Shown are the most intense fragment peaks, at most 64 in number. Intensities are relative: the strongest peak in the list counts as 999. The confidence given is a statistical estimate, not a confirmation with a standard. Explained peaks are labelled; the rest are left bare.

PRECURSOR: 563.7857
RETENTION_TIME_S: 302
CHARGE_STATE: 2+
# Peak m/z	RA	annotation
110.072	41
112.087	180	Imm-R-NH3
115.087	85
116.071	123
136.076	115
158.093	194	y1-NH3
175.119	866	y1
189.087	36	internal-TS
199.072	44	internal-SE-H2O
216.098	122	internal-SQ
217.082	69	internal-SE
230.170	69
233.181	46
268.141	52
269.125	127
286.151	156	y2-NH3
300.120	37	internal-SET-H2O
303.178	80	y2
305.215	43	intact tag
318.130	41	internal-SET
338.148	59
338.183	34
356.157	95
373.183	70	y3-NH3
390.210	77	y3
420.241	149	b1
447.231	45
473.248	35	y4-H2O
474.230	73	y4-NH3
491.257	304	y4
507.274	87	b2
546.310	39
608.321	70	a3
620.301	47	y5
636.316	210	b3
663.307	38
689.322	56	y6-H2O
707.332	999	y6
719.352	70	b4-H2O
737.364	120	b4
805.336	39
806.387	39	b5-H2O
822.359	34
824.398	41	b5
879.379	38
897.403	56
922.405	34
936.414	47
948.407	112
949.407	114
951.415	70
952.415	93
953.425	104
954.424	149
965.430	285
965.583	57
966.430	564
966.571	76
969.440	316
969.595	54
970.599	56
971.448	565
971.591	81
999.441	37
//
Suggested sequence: [TMTpro]-DSETSQR
How sure: 99%
PTMs: a TMTpro tag on the N-terminus
Chemical formula: C38[13C]7H76N12[15N]2O19
Theoretical neutral mass: 1125.5587 Da
Explained intensity: 52%
Source protein: Serine hydroxymethyltransferase, mitochondrial (SHMT2, P34897)
Position in protein: 475-481
Taxon: Homo sapiens

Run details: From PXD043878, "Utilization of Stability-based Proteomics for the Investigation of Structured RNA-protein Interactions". Sample: Homo sapiens. Conditions of this sample: strain: LNCaP; material: nuclear lysate. Cleavage enzyme: trypsin. The mass spectrometer used was Orbitrap Exploris 480, with HCD as the fragmentation method.